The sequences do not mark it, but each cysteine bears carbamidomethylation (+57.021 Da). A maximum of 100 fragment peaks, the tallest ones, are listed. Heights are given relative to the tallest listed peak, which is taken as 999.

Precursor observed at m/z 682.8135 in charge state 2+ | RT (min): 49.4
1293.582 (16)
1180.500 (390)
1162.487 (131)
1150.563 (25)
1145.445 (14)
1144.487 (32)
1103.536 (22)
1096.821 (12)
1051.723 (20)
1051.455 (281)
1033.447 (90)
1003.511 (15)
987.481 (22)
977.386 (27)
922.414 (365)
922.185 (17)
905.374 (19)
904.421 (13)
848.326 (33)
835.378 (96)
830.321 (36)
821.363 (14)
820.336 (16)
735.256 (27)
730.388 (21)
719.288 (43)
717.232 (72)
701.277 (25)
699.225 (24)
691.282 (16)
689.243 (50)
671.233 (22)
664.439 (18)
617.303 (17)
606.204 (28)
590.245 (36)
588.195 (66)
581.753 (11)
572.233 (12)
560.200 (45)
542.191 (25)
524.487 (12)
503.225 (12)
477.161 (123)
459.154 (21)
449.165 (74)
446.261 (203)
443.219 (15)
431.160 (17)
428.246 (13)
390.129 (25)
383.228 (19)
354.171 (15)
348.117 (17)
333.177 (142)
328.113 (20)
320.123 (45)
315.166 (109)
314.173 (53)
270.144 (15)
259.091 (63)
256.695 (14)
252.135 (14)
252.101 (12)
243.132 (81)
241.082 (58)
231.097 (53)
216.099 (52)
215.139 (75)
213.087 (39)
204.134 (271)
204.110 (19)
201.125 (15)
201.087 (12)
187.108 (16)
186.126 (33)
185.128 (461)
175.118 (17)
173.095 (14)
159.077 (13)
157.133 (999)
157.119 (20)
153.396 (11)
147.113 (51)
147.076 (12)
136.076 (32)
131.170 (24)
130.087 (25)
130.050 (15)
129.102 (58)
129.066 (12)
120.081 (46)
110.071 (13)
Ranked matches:
1) ALEESN[Ammonia-loss]YELEGK (more likely than not)
Neutral mass: 1363.612 Da
Fragment annotation: a(2) at 157.133; b(2) at 185.128; y(10) at 1180.500; y(8) at 922.414; y(9) at 1051.455; y(2) at 204.134; y(4) at 446.261; y(3) at 333.177; y(10)-18 at 1162.487; internal ESN[Ammonia-loss]Y at 477.161; y(3)-18 at 315.166; y(7) at 835.378; y(9)-18 at 1033.447; internal LE at 243.132; internal LE-28 at 215.139; internal EE at 259.091; internal EE-18 at 241.082; y(1)-18 at 129.102; internal EE-28 at 231.097; b(3) at 314.173; y(1) at 147.113; immonium Y at 136.076; internal N[Ammonia-loss]YE at 390.129; y(1)-17 at 130.087; internal SN[Ammonia-loss]Y at 348.117; y(11) at 1293.582; y(2)-17 at 187.108; y(4)-18 at 428.246; y(10)-18^2+ at 581.753

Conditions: The sample was taken from Homo sapiens. Recorded for this sample: material: laser-microdissected kidney biopsy tissue (FFPE); clinical group: idiopathic nephrotic syndrome. Proteolytic enzyme: trypsin. Spectra from Orbitrap Exploris 480, fragmentation method HCD.